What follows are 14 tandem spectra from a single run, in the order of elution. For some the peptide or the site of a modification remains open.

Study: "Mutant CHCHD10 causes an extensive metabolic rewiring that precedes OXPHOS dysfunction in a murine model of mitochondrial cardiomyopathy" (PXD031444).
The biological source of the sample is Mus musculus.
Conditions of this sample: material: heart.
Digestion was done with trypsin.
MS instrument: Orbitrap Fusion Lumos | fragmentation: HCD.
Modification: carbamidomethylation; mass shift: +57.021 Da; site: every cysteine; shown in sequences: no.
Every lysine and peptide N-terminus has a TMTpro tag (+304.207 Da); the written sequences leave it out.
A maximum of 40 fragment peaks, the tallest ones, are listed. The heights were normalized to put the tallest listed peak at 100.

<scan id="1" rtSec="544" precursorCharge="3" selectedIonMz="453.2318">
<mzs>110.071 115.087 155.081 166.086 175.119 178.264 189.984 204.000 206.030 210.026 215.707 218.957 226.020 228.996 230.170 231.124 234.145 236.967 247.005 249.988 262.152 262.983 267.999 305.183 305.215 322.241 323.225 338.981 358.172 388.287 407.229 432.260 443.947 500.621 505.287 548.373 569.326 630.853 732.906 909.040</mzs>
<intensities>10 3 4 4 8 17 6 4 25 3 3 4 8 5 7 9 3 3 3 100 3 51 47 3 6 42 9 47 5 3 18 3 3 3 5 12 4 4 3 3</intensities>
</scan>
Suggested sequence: unknown
Neutral mass: 1356.674 Da

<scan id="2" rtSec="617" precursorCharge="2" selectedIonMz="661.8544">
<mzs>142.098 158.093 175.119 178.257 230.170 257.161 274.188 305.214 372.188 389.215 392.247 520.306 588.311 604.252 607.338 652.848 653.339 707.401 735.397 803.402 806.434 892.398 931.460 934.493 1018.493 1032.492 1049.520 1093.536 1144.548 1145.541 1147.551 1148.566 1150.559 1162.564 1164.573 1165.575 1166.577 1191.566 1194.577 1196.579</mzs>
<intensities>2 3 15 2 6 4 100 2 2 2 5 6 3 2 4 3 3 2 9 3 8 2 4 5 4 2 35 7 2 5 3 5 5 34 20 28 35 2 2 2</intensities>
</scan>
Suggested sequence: SERAADDVR
Confidence in the match: 0.65
Next best: something unlisted, 0.35
Neutral mass: 1321.694 Da
Peaks accounted for: 158.093 is y1-NH3, 175.119 is y1, 257.161 is y2-NH3, 274.188 is y2, 305.214 is cleaved tag, 372.188 is y3-NH3, 389.215 is y3, 392.247 is b1, 652.848 is p-H2O²⁺, 653.339 is p-NH3²⁺, 931.460 is y8, 934.493 is b6, 1032.492 is b7-NH3, 1049.520 is b7

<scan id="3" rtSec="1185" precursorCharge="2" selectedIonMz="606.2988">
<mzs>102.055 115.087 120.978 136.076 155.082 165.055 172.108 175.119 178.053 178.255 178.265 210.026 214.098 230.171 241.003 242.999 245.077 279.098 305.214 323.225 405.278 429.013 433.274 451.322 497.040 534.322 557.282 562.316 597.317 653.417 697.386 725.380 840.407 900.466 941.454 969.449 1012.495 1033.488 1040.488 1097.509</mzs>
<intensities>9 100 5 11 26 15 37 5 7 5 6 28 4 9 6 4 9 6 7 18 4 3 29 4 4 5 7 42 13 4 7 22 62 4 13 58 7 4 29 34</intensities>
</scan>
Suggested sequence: no peptide assigned
Neutral mass: 1210.583 Da

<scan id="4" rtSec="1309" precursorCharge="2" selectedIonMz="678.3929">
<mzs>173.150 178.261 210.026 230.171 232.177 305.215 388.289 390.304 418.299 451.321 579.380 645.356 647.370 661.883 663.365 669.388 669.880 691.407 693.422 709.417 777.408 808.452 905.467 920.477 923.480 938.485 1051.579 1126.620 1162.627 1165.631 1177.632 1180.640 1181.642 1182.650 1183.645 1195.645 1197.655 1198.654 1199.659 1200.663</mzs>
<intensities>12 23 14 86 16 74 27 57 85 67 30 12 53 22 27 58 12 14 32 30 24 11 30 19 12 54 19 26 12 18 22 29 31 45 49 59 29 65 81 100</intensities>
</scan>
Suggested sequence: IGGDGNSK
Confidence in the match: 0.35
Next best: something unlisted, 0.65
Neutral mass: 1354.771 Da
Peaks accounted for: 305.215 is cleaved tag, 390.304 is a1, 418.299 is b1, 451.321 is y1, 647.370 is b4, 669.388 is p-H2O²⁺, 669.880 is p-NH3²⁺, 691.407 is y4-H2O, 709.417 is y4, 905.467 is b7, 920.477 is y7-H2O, 938.485 is y7

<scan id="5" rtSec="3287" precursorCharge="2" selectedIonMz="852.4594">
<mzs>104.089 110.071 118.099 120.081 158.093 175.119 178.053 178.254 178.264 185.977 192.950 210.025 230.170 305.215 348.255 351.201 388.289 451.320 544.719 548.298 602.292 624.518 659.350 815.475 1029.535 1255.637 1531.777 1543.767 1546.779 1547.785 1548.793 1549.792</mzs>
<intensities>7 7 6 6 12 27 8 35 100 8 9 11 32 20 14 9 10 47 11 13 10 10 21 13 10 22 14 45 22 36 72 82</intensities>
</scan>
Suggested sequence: unidentified
Neutral mass: 1702.904 Da

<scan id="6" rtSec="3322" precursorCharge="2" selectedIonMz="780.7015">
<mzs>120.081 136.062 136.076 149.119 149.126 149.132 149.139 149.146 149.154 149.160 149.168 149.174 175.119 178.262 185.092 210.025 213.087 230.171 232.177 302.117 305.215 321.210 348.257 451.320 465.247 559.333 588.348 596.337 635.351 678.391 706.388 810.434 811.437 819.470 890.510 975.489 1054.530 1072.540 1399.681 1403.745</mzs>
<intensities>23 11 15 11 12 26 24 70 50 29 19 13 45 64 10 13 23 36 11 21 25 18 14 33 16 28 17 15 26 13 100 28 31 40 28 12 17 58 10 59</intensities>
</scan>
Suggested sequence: unknown
Neutral mass: 1559.388 Da

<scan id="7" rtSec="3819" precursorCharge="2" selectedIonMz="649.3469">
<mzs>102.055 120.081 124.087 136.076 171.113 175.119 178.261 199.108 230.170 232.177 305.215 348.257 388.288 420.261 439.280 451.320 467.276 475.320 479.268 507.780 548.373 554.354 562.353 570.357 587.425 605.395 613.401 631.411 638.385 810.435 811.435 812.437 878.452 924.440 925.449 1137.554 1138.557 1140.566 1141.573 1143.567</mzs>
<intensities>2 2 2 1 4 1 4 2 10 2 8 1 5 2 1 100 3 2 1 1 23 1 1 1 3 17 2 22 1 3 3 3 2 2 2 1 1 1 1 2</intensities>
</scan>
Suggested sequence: DFIGEAWR
Confidence in the match: 0.35
Next best: something unlisted, 0.65
Neutral mass: 1296.679 Da
Peaks accounted for: 102.055 is imm E, 120.081 is imm F, 175.119 is y1, 305.215 is cleaved tag, 878.452 is y7

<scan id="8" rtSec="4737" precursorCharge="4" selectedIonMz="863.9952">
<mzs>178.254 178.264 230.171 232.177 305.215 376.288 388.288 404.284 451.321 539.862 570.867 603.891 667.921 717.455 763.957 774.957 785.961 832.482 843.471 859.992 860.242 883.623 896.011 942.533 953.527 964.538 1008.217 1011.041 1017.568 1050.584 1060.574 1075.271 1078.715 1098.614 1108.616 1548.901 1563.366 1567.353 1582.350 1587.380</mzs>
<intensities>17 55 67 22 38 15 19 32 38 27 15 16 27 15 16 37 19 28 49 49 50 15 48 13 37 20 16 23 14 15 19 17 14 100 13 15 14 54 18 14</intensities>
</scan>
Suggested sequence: VQWIFFGSFIFGLLHESEQKK
Confidence in the match: 0.50
Next best: AKAEAAEQAALAANQESNIARTLAK, 0.10; something unlisted, 0.40
More than one peptide fits the precursor and some of the fragments.
Neutral mass: 3451.952 Da
Peaks accounted for under the best match: 305.215 is cleaved tag, 376.288 is a1, 404.284 is b1, 451.321 is y1, 570.867 is y4²⁺, 883.623 is y2, 1108.616 is b6-NH3

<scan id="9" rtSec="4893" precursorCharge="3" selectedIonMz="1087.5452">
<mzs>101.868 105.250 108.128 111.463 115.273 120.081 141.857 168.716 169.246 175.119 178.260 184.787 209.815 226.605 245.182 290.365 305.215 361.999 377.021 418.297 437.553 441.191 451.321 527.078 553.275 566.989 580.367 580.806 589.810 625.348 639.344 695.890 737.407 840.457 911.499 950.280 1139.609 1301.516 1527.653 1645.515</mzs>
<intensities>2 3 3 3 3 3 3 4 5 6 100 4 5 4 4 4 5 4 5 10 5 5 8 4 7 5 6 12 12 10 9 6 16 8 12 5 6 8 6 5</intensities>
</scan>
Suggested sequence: IHYTNTSGVLTLEILDCQTEDGGTYR
Confidence in the match: 0.90
Modified residues: only the fixed ones; Precursor mass error: +4.5 ppm; Explained intensity: 30%; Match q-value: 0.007; Neutral mass: 3259.614 Da
Peaks accounted for: 175.119 is y1, 305.215 is cleaved tag, 418.297 is b1, 441.191 is y8-NH3²⁺, 553.275 is y5, 580.806 is b8-H2O²⁺, 589.810 is b8²⁺, 639.344 is b9²⁺, 695.890 is b10²⁺, 737.407 is b11-H2O²⁺, 1301.516 is y11, 1527.653 is y13

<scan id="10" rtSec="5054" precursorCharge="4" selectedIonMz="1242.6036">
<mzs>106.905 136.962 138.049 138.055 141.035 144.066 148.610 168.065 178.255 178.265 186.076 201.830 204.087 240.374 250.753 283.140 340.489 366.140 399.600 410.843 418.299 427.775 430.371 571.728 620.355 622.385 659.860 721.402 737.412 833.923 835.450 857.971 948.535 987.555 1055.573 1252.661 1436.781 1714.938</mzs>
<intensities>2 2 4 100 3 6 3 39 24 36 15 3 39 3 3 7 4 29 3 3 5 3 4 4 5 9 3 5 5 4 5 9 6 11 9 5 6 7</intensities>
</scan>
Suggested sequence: no peptide assigned
Neutral mass: 4966.385 Da

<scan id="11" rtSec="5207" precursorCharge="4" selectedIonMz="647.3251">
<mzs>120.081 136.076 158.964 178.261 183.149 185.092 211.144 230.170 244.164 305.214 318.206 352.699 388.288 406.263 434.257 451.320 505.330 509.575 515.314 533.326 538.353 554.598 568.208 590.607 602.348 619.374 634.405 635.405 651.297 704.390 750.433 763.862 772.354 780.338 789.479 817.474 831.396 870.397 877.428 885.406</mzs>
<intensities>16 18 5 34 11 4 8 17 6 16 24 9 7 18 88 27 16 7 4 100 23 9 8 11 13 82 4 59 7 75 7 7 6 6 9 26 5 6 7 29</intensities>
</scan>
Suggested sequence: unidentified
Neutral mass: 2585.271 Da

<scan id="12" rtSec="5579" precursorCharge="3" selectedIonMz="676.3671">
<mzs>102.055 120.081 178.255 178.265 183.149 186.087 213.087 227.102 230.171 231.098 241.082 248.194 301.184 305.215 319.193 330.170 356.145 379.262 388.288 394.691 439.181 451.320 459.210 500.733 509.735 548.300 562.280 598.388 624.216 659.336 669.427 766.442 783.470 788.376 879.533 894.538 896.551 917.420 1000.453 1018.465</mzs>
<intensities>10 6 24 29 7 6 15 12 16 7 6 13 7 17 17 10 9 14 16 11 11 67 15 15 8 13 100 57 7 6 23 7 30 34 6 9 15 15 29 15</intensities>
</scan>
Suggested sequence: no peptide assigned
Neutral mass: 2026.079 Da

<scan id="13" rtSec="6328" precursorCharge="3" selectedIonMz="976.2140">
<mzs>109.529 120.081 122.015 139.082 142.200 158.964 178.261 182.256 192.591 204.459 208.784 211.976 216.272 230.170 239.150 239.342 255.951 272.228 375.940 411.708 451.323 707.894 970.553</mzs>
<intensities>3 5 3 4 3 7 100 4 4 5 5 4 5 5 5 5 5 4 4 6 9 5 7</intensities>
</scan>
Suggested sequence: no reliable match
Neutral mass: 2925.620 Da

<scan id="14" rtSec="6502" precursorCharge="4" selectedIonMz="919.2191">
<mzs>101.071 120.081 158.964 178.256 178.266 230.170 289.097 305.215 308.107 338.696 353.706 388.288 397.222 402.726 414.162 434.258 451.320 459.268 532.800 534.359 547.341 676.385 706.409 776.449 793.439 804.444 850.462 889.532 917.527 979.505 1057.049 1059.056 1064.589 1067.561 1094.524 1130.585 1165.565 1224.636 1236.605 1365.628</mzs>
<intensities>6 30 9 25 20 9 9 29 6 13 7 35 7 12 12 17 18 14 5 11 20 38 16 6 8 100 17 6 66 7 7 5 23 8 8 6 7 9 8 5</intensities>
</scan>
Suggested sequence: unidentified
Neutral mass: 3672.847 Da